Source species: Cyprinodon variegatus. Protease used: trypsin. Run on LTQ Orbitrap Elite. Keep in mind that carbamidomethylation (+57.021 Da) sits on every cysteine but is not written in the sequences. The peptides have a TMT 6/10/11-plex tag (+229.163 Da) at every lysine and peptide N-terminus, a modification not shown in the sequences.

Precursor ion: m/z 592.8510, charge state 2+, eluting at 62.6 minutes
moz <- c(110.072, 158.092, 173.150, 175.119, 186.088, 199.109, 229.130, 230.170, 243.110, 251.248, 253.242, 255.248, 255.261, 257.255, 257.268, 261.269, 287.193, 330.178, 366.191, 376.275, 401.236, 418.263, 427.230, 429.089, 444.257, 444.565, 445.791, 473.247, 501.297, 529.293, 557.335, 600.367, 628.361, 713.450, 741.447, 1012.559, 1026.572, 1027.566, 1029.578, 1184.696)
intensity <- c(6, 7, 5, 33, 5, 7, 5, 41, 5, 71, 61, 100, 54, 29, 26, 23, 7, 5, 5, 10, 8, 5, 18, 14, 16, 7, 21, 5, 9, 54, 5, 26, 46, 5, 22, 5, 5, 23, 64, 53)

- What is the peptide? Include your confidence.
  {"GGGQVIPTAR": 0.99}

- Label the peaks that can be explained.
  y1: 175.119
y4: 444.257
b1: 287.193
b3: 401.236
b4: 529.293
b5: 628.361
b6: 741.447
y1-NH3: 158.092
y2-NH3: 229.130
y3-NH3: 330.178
y4-NH3: 427.230
a4: 501.297
a5: 600.367
a6: 713.450
parent: 1184.696
internal GGQ: 243.110
cleaved tag: 230.170

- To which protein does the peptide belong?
  116 kDa U5 small nuclear ribonucleoprotein component (A0A3Q2CWU7), residues 835 to 844 (not unique: other genes encoding it, 1).

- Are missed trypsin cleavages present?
  No, none.

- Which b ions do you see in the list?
  b1, b3, b4, b5 and b6.

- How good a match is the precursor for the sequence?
  With a calculated m/z of 592.8511, the error comes to -0.1 ppm.